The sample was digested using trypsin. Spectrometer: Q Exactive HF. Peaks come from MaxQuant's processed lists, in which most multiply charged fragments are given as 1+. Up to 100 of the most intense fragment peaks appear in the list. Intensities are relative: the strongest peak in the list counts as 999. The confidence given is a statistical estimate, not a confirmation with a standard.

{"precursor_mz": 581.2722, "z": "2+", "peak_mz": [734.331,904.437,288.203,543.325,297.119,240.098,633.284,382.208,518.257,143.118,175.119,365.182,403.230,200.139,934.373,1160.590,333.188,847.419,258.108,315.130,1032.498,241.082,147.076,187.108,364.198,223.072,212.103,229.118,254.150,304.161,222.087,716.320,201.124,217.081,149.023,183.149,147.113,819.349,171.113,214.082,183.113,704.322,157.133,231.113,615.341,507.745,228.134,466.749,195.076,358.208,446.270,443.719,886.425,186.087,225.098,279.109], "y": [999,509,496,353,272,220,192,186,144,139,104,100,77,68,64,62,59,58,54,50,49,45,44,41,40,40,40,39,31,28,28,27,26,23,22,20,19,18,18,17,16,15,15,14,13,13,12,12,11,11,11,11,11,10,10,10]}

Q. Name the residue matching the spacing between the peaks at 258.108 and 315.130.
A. The spacing comes out at 57.022. That corresponds to glycine (G), residue mass 57.021.

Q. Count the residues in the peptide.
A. Number of residues: 10.

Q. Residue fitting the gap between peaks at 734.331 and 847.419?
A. gap=113.088; residue=leucine or isoleucine (L/I); residue mass=113.084

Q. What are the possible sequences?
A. EQGITDDDLR - 99%

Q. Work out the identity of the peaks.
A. 143.12 is internal GI-CO | 171.11 is internal GI | 175.12 is y1 | 186.09 is internal QG | 201.12 is internal DL-CO | 217.08 is internal TD | 229.12 is internal DL | 240.10 is b2-H2O | 241.08 is b2-NH3 | 258.11 is b2 | 288.20 is y2 | 297.12 is b3-H2O | 315.13 is b3 | 403.23 is y3 | 443.72 is y8-H2O^2 | 507.75 is y9-H2O^2 | 518.26 is y4 | 633.28 is y5 | 716.32 is y6-H2O | 734.33 is y6 | 847.42 is y7 | 886.43 is y8-H2O | 904.44 is y8 | 1032.50 is y9

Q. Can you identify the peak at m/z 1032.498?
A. What appears at m/z 1032.498 is y9, namely the last 9 residues (QGITDDDLR), charge 1+.

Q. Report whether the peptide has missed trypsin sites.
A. No missed cleavages.

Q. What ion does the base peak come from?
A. At m/z 734.331: y6, corresponding to the last 6 residues (TDDDLR), charge 1+.

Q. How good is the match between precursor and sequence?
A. Calculated m/z: 581.2727; error: -0.9 ppm.